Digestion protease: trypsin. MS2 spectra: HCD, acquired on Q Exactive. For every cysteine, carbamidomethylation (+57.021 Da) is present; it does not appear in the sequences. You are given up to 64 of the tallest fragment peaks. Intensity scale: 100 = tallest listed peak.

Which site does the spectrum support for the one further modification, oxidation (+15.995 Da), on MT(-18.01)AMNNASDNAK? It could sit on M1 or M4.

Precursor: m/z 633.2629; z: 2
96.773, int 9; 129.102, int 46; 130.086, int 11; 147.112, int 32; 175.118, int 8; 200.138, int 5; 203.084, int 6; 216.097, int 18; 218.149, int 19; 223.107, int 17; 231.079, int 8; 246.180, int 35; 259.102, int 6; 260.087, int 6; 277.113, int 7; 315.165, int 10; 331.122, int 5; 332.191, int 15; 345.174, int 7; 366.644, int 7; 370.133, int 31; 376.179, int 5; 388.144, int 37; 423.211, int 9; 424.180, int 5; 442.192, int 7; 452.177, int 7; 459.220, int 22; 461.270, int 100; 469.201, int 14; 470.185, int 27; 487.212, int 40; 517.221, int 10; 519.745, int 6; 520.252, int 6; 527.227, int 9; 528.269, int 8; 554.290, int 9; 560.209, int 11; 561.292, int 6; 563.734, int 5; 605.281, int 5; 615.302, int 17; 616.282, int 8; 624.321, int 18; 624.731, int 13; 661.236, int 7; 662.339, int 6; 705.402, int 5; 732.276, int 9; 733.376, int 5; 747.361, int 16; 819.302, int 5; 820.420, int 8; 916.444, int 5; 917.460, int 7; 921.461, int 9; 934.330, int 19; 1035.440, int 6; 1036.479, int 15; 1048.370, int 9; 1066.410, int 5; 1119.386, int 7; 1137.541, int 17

The modification is placed on M1, which gives M(+15.99)T(-18.01)AMNNASDNAK. M1 fits b2 at 231.079 and y10 at 1035.440; the alternative, M4, fails to.

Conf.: 90%
Peak assignments: y1 (147.112), y2 (218.149), y3 (332.191), y6 (605.281), y10 (1035.440), b2 (231.079), b6 (661.236), b7 (732.276), b8 (819.302), b9 (934.330), b10 (1048.370), b11 (1119.386), y1-H2O (129.102), y1-NH3 (130.086), y2-H2O (200.138), y3-NH3 (315.165), y5-NH3 (517.221), a2 (203.084)